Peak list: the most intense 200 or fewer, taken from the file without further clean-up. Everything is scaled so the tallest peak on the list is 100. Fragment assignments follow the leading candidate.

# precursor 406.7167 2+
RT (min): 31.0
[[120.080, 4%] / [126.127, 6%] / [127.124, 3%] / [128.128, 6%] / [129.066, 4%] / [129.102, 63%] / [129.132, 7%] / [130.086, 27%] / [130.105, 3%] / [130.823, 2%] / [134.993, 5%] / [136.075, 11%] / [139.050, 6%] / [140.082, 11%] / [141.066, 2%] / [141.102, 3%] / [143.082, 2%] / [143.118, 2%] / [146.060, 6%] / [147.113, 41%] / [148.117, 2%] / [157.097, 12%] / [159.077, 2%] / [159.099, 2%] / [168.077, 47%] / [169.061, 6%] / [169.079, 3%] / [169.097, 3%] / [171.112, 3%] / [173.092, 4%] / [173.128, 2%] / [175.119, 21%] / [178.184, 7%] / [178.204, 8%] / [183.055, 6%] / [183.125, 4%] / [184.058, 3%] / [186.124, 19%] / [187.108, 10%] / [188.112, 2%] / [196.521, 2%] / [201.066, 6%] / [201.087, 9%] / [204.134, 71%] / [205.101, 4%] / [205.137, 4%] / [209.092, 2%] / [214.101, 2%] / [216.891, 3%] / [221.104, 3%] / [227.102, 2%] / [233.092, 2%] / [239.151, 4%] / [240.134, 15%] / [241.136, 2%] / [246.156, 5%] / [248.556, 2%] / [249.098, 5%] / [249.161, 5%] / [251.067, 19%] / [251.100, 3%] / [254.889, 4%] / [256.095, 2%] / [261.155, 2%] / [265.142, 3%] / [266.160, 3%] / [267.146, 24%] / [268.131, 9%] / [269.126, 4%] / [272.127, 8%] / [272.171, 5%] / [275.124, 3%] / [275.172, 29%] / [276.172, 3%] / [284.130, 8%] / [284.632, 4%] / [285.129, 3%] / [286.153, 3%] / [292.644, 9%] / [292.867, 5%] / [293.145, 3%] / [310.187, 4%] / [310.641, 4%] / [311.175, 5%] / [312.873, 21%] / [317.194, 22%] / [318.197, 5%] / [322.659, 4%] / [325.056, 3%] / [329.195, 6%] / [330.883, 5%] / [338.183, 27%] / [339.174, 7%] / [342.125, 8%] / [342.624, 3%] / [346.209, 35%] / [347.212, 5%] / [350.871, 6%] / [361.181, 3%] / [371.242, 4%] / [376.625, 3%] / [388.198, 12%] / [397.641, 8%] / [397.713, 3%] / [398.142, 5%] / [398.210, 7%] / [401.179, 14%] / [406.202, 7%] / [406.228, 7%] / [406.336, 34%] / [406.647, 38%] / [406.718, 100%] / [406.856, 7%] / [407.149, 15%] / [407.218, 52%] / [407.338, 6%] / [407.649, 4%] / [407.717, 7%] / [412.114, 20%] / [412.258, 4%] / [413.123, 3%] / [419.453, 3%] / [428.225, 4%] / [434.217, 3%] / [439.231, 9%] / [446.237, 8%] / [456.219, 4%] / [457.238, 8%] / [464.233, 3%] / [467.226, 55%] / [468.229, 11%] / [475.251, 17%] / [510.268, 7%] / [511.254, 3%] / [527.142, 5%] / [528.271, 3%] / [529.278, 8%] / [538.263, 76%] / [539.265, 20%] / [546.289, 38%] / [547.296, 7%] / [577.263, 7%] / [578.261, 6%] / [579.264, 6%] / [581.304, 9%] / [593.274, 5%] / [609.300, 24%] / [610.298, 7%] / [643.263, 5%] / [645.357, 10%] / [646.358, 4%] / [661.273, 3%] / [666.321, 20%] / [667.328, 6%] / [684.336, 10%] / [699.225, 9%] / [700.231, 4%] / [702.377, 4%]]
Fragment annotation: -
Putative peptide: unknown
Observed mass: 811.419 Da

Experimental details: Source organism: Homo sapiens. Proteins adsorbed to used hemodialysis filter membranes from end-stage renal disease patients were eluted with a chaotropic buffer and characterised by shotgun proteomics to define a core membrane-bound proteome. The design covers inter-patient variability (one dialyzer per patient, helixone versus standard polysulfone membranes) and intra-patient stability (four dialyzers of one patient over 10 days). Experimental condition: material: hemodialysis membrane eluate; clinical group: end stage renal disease; treatment: hemodialysis; extract: chaotropic buffer elution; method: Orbitrap Fusion Lumos. The protease here was trypsin. Fragmentation mode: HCD.